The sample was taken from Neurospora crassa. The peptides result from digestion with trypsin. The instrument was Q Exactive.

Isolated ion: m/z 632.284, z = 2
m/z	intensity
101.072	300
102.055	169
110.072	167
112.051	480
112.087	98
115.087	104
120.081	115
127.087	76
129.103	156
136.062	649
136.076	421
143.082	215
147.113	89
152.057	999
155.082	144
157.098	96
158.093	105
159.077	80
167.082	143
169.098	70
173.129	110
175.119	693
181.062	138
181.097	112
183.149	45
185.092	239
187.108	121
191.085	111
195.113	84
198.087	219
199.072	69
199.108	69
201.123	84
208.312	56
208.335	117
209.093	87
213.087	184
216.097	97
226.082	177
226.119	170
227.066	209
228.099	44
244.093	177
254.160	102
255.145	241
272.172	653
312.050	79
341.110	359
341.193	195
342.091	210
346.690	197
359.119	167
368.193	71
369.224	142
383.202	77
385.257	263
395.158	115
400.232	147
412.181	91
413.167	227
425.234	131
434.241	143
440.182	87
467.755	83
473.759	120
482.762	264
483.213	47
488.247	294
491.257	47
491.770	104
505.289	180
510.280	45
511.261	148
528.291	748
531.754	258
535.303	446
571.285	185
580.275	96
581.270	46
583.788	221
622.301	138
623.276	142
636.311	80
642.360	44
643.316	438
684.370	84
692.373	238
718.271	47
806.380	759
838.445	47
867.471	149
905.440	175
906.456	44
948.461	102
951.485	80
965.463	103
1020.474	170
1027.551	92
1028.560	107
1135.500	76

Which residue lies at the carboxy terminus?
Arginine, R.

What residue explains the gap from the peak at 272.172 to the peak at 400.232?
Here the gap is 128.060, a match for glutamine (Q) with its residue mass of 128.059.

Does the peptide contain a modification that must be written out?
No, nothing to report.

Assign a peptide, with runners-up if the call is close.
* QDDVYDQQPR (confident)

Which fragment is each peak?
a1 101.072, imm. R-17 112.087, imm. Y 136.076, y1-17 158.093, y1 175.119, a2 216.097, b2-18 226.082, b2-17 227.066, b2 244.093, y2-18 254.160, y2-17 255.145, y2 272.172, b3-18 341.110, b3-17 342.091, b3 359.119, y3-17 383.202, y3 400.232, b4-18 440.182, y4-18 510.280, y4-17 511.261, y4 528.291, p-18^2+ 623.276, y5 643.316, b6-18 718.271, y6 806.380, y7 905.440, y8 1020.474, y9 1135.500

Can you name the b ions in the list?
b2 and b3.

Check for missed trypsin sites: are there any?
None.

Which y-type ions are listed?
y1, y2, y3, y4, y5, y6, y7, y8 and y9.

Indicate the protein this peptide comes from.
DUF500 and SH3 domain-containing protein (NCU03888, Q7RZD9), residues 286 to 295.